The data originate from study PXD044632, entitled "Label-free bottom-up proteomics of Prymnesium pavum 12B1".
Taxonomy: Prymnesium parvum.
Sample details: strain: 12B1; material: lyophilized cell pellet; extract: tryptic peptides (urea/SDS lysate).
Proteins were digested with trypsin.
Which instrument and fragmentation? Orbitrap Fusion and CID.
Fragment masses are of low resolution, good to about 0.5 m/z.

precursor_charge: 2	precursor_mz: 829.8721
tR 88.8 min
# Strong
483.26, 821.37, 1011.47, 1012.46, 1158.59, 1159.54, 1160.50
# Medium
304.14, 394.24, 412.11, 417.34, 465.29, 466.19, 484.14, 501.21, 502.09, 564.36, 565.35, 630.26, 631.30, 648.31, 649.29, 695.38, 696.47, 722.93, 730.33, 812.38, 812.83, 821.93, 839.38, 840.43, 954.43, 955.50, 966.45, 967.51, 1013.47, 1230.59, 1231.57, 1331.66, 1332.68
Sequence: EAQTAFGDGSMFIER 99%
Mods: none; Calculated mass: 1657.7406 Da; Bond coverage: 9 of 14; Source protein: Pyruvate carboxylase (AB1Y20_000691, A0AB34K658); Protein positions: 232-246; Protein's organism: Prymnesium parvum; Order not shown by the fragments: E1-A2, Q3-A5, G9-S10, E14-R15
Peak labels: {"y2": 304.14, "y3": 417.34, "y4": 564.36, "y5": 695.38, "y7": 839.38, "y8": 954.43, "y9": 1011.47, "y10": 1158.59, "y13++": 730.33, "b5": 501.21, "b6": 648.31, "b4-H2O": 412.11, "b5-H2O": 483.26, "b6-H2O": 630.26, "b5 isotope": 502.09}